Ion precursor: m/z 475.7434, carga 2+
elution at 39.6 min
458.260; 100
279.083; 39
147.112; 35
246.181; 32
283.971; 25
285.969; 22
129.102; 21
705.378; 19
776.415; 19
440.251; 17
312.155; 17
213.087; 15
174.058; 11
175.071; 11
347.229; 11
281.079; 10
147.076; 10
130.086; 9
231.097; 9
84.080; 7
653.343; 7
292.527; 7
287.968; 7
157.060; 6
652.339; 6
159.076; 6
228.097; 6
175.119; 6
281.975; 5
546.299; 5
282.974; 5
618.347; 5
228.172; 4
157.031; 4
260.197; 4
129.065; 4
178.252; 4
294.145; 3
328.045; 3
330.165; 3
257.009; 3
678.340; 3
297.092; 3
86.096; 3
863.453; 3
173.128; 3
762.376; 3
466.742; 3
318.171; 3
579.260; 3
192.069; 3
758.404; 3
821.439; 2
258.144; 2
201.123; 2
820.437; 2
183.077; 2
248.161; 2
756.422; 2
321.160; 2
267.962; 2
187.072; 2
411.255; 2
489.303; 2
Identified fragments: y1 147.112, y2 260.197, y4 489.303, y5 618.347, y6 705.378, y7 776.415, y8 863.453, b2 175.071, y1-H2O 129.102, y1-NH3 130.086, y7-H2O 758.404, b2-H2O 157.060, b3-H2O 228.097, a2 147.076, precursor-H2O(2+) 466.742, immonium K-NH3 84.080, immonium L/I 86.096
Candidate: SSASEQTLK - very strong, 99%
Molecular formula: C38H67N11O17 | Calculated monoisotopic mass: 949.4716 Da | Precursor error: +0.6 ppm | Matched intensity: 28% | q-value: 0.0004 | Observed mass: 949.472 Da | Residues the ladder does not order: Q6-T7

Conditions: Yeast (Saccharomyces cerevisiae) strains expressing HA-tagged Tom40 or a Tom40-18 variant were compared with a pdr5-deletion strain carrying the empty p426-ADH vector, four replicates each. The design likely probes proteins associated with the mitochondrial outer membrane translocase Tom40. Recorded for this sample: organism: Saccharomyces cerevisiae. The digesting enzyme was trypsin. Fragmentation = HCD.